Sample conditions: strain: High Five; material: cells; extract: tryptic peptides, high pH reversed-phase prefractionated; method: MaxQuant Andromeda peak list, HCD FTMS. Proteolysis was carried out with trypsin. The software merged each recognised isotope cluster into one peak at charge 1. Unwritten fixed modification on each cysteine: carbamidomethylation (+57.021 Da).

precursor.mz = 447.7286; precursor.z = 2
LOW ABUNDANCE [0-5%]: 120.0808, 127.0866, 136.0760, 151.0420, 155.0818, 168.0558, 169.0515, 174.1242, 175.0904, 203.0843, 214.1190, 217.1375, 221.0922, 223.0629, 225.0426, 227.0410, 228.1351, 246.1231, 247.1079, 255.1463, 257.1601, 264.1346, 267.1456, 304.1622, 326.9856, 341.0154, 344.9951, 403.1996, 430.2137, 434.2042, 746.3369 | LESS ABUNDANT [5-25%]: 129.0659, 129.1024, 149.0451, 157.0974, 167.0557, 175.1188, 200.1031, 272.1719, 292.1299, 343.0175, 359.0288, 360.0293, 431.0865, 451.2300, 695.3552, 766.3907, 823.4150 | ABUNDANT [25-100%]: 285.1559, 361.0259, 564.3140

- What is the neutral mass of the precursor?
  It is 893.443 Da, since (m/z − 1.00728) × 2 gives that value.

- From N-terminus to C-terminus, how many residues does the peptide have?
  Residues: 8.

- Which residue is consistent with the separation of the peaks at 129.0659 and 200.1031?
  Spacing 71.0372 -> alanine (A), residue mass 71.0371.

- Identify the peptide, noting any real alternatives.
  AGAMLFER, probability 99%

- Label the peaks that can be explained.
  imm(F) 120.08 | b2 129.07 | y1 175.12 | b3 200.10 | y2 304.16 | y3-NH3 434.20 | y3 451.23 | y4 564.31 | y5 695.36 | y6 766.39 | y7 823.42

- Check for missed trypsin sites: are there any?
  No, none.

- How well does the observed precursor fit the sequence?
  The calculated m/z equals 447.7287; accordingly, the error equals -0.3 ppm.

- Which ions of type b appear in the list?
  b2 and b3.

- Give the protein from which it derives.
  26S proteasome non-ATPase regulatory subunit 11 (LOC118269382, A0A2H1W556, Spodoptera frugiperda), residues 2 to 9; number of other genes with the same peptide: 1.